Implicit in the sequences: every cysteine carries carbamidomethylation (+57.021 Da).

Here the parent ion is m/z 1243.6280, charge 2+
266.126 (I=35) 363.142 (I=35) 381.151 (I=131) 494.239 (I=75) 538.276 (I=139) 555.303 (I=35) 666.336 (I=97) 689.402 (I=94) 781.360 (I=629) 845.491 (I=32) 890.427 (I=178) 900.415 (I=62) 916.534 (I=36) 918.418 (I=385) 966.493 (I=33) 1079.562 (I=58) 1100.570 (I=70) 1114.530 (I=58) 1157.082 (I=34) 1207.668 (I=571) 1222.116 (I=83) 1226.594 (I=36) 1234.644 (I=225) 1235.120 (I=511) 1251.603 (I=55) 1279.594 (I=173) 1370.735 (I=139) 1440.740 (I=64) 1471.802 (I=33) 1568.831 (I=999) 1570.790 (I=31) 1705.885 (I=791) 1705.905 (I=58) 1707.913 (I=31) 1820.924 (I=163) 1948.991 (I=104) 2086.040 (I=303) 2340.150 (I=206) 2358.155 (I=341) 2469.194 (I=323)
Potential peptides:
- WTIHQDHPTYPGHARPFANIK | confident
Modifications: none
Calculated monoisotopic mass: 2485.2403 Da
Bonds covered: 12 of 20
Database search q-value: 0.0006
Order taken from the database: W1-I3, P11-H13, P16-I20
Ions assigned:
y14	1568.831
y15	1705.885
b6	781.360
y11	1207.668
prec-NH3++	1235.120
b7	918.418
y18	2086.040
prec-H2O++	1234.644
b20	2340.150
b15-H2O++	890.427
b10	1279.594
y16	1820.924
b4	538.276
y12	1370.735
internal-HQD	381.151
y17	1948.991
b5	666.336
y6	689.402
internal-IHQD	494.239
b7-H2O	900.415
y8	916.534
internal-HQ	266.126
y13	1471.802
y17-NH3++	966.493
y7	845.491

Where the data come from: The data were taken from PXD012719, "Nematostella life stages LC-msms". This one is from Nematostella vectensis. Digestion was done with trypsin. MS instrument: Q Exactive. Where isotope peaks gave a fragment's charge, it was converted to its singly charged m/z.